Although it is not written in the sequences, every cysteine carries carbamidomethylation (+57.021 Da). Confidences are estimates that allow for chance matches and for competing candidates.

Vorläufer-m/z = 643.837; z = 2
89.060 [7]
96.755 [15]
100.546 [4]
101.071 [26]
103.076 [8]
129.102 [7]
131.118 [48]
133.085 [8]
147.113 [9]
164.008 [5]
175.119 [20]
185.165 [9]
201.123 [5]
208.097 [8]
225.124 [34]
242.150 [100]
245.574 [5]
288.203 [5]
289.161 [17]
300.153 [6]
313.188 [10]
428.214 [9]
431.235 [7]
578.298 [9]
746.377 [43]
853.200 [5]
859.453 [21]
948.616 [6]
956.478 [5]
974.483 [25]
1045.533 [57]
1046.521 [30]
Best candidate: LQADISQLENR
How sure: very high, 99%
Other possibilities: none
Modified residues: none; Calculated monoisotopic mass: 1285.6626 Da; Matched intensity: 67%; Backbone bonds with an ion: 6 of 10; From protein: Leucine zipper transcription factor-like protein 1 (TRIADDRAFT_53552, B3RPI2); Protein positions: 99-109; Measured neutral mass: 1285.659 Da; Order not shown by the fragments: L1-Q2, S6-E9
Peak identities: 242.150 b2, 1045.533 y9, 746.377 y6, 225.124 b2-NH3, 101.071 imm Q, 974.483 y8, 859.453 y7, 175.119 y1, 289.161 y2, 313.188 b3, 428.214 b4, 578.298 y10-H2O²⁺, 300.153 internal ADI, 956.478 y8-H2O, 201.123 internal IS

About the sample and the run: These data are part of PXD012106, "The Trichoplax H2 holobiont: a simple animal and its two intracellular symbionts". Biological source: Trichoplax sp. H2. Conditions of this sample: material: whole animals. Cleavage enzyme: trypsin. How were the spectra acquired? On Q Exactive, using HCD.